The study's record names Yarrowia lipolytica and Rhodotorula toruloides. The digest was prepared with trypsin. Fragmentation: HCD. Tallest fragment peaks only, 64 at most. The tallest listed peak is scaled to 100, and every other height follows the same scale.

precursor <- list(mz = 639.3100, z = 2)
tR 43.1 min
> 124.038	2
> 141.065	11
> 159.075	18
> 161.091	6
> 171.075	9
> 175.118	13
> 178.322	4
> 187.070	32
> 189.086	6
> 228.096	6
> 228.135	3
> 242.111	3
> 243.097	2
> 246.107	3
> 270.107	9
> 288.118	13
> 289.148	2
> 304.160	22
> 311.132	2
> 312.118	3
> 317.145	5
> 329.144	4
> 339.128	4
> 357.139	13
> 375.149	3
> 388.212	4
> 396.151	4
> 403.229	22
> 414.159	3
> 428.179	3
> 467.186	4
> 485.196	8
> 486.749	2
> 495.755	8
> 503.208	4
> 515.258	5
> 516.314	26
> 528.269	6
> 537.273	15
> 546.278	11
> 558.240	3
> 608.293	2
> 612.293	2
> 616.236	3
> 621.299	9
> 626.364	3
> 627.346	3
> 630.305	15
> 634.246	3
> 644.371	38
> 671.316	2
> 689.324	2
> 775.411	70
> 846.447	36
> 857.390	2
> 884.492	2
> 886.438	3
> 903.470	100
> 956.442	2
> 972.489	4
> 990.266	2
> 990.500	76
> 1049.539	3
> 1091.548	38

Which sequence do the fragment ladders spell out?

The precursor m/z of 639.3100 at charge 2+ translates to a neutral mass of 1276.605 Da.

Start at 19.018 (water plus a proton) and follow the y series from the C-terminus:
y1 175.118: +156.100 = R
y2 304.160: +129.042 = E
y3 403.229: +99.069 = V
y4 516.314: +113.085 = L/I
y5 644.371: +128.057 = Q
y6 775.411: +131.040 = M
y7 846.447: +71.036 = A
y8 903.470: +57.023 = G
y9 990.500: +87.030 = S
y10 1091.548: +101.048 = T
MH+ exceeds the last y ion by 186.06, corresponding to tentatively W, or A + D, or E + G, order unknown

b-ion series, N-terminus onward, starting at 1.007 (a proton):
b? 187.070: +186.063 = tentatively W, or A + D, or E + G, order unknown
b? 288.118: +101.048 = T
b? 375.149: +87.031 = S
b? 503.208: +128.059 = tentatively Q, or A + G, order unknown
b? 634.246: +131.038 = M

From these steps alone: (186.063 Da)TSGAMQLVER. Mass does not tell L from I, so L stands for either.

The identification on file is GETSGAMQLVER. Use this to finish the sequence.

GE accounts for the 186.063 gap (calc. 186.064).
Peptide mass: 1276.608 Da (calculated).

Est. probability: 0.99
Peak labels: 903.470 is y8; 990.500 is y9; 775.411 is y6; 1091.548 is y10; 644.371 is y5; 846.447 is y7; 187.070 is b2; 516.314 is y4; 403.229 is y3; 304.160 is y2; 159.075 is a2; 537.273 is y10-H2O++; 630.305 is prec-H2O++; 357.139 is b4-H2O; 288.118 is b3; 175.118 is y1; 546.278 is y10++; 171.075 is internal TS-H2O; 270.107 is b3-H2O; 485.196 is b6-H2O; 495.755 is y9++; 161.091 is internal TS-CO; 228.096 is internal TSG-H2O; 189.086 is internal TS; 317.145 is internal TSGA; 972.489 is y9-H2O; 388.212 is y6++; 503.208 is b6; 414.159 is b5-H2O; 616.236 is b7-H2O; 627.346 is y5-NH3; 626.364 is y5-H2O; 886.438 is y8-NH3; 246.107 is internal TSG; 634.246 is b7; 375.149 is b4; 486.749 is y9-H2O++; 956.442 is b10-H2O